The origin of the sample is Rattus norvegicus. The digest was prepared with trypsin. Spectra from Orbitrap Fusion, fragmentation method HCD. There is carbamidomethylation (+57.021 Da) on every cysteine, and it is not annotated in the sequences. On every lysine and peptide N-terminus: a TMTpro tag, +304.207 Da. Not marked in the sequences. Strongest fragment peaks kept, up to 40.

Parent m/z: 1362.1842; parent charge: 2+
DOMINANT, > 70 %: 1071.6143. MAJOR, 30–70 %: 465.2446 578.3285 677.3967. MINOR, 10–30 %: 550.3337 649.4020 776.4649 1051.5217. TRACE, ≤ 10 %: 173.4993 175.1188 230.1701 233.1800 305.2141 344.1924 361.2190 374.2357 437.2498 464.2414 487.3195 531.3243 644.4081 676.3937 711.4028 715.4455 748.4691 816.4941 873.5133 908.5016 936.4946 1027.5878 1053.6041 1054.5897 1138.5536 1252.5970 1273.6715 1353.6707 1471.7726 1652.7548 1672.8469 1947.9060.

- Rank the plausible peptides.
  {"CLVVCDSNPTSDPTGTALGISVR": 0.99}

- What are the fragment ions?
  y1 at 175.1188; y3 at 361.2190; y5 at 531.3243; y6 at 644.4081; y7 at 715.4455; y8 at 816.4941; y9 at 873.5133; y11 at 1071.6143; y13 at 1273.6715; y15 at 1471.7726; y17 at 1672.8469; y19 at 1947.9060; b1 at 465.2446; b2 at 578.3285; b3 at 677.3967; b4 at 776.4649; b5 at 936.4946; b6 at 1051.5217; b7 at 1138.5536; b8 at 1252.5970; b12 at 1652.7548; y3-NH3 at 344.1924; y11-H2O at 1053.6041; y11-NH3 at 1054.5897; a1 at 437.2498; a2 at 550.3337; a3 at 649.4020; a4 at 748.4691; a5 at 908.5016; prec-NH3^2 at 1353.6707; tag ion at 305.2141

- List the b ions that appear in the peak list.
  b1, b2, b3, b4, b5, b6, b7, b8 and b12.

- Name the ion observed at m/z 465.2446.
  Identity of m/z 465.2446: b1 - the first residue (C), charge 1+.

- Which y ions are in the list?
  y1, y3, y5, y6, y7, y8, y9, y11, y13, y15, y17 and y19.